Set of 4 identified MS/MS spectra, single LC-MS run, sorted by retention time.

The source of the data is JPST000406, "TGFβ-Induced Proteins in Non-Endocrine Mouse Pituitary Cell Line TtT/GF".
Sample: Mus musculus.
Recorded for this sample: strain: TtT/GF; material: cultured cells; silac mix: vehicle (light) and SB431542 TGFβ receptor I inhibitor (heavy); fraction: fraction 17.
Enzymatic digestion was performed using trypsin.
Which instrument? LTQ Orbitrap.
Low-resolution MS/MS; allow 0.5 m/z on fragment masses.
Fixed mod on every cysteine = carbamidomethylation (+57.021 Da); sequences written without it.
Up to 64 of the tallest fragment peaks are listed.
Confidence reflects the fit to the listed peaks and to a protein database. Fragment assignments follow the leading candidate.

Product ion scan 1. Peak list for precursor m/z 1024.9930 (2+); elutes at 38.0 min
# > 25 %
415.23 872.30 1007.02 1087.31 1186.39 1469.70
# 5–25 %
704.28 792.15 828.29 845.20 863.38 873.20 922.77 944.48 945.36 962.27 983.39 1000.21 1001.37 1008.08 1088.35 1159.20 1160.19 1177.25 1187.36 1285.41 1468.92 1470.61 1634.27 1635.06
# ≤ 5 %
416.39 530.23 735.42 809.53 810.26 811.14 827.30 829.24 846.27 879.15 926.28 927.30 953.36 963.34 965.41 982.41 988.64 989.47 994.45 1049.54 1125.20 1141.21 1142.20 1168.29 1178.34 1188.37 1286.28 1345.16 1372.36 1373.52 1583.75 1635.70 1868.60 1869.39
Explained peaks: y3 at 415.23 | y3 iso1 at 416.39 | y4 at 530.23 | y6 at 704.28 | y14++ at 735.42 | y15++ at 792.15 | b9-H2O at 845.20 | b9 at 863.38 | y8 at 872.30 | y8 iso1 at 873.20 | y17++ at 879.15 | y18++ at 922.77 | b10-NH3 at 945.36 | b10 at 962.27 | b10 iso1 at 963.34 | y9-H2O at 982.41 | y9-NH3 at 983.39 | y9 at 1000.21 | y9 iso1 at 1001.37 | b11 at 1049.54 | y10 at 1087.31 | y10 iso1 at 1088.35 | b12-H2O at 1159.20 | b12-H2O iso1 at 1160.19 | y11-H2O at 1168.29 | b12 at 1177.25 | b12 iso1 at 1178.34 | y11 at 1186.39 | y11 iso1 at 1187.36 | y12 at 1285.41 | y12 iso1 at 1286.28 | y13 at 1372.36 | y13 iso1 at 1373.52 | y14 at 1469.70 | y14 iso1 at 1470.61 | y15 at 1583.75 | b17 at 1634.27 | b19 at 1868.60
Interpretation: GFSSSNPSVVSQPASSDPHR[+6.0201]
How sure: 99%
Could also be: none
Precursor error: +2.9 ppm
Intensity explained: 81%
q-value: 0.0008
Taxon: Mus musculus

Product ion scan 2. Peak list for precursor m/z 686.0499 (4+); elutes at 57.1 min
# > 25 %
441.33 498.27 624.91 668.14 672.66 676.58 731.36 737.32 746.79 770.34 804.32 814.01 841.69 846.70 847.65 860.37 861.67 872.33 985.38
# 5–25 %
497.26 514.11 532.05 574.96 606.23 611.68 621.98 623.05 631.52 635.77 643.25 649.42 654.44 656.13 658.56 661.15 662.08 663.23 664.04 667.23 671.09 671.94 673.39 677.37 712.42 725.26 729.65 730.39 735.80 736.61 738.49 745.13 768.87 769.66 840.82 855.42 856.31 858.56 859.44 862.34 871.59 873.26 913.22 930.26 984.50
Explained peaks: y12+++ at 498.27 | y10++ or b11++ at 624.91 | y18+++ at 737.32 | y12++ at 746.79 | y13++ at 804.32 | y14++ at 861.67
Interpretation: SLTMVEDNEDDDEDGEELLHHHR[+6.0201]
How sure: 90%
Could also be: none
Precursor error: +3.3 ppm
Intensity explained: 19%
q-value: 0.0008

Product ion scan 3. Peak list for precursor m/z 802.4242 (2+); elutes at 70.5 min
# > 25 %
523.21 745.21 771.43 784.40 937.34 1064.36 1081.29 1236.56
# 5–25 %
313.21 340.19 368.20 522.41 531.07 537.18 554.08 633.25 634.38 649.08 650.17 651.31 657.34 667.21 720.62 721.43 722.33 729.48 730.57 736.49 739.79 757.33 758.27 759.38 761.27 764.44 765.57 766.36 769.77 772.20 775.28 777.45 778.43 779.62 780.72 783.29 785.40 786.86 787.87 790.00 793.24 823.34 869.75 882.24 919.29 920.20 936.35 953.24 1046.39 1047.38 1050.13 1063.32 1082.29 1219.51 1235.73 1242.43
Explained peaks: a4 at 340.19 | b4 at 368.20 | y4 at 523.21 | b5-NH3 at 537.18 | b5 at 554.08 | y5-H2O at 633.25 | b6-NH3 at 650.17 | b6 at 667.21 | y13++ at 745.21 | prec-H2O++ at 793.24 | y7 at 823.34 | b8 at 882.24 | y8-H2O at 919.29 | b9-NH3 at 936.35 | y8 at 937.34 | b9 at 953.24 | b10-H2O at 1063.32 | b10-NH3 at 1064.36 | b10 at 1081.29 | b10 iso1 at 1082.29 | y10-NH3 at 1219.51 | y10 at 1236.56
Interpretation: NPGVWLNTAQPLCK[+6.0201]
How sure: 99%
Could also be: none
Precursor error: +3.4 ppm
Intensity explained: 49%
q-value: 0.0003
Taxon: Mus musculus

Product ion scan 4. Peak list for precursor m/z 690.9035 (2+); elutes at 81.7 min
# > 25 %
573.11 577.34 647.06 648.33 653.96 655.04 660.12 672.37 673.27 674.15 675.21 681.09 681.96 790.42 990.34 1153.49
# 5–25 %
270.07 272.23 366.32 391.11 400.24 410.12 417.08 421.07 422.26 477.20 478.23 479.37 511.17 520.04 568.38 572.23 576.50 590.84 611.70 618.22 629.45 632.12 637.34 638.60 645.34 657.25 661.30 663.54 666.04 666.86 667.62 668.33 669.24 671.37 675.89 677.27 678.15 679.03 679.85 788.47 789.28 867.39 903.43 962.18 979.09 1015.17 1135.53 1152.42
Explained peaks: y3 at 366.32 | b3 at 391.11 | y4 at 479.37 | b5-H2O at 573.11 | y10++ at 577.34 | b6-H2O at 674.15 | b6-H2O iso1 at 675.21 | prec-H2O++ at 681.96 | b7 at 789.28 | y7 at 790.42 | y8 at 903.43 | y9 at 990.34 | y10-H2O at 1135.53 | y10 at 1153.49
Interpretation: NIYSLTPLLGQR[+6.0201]
How sure: 99%
Could also be: none
Precursor error: +4.1 ppm
Intensity explained: 32%
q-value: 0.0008
Taxon: Mus musculus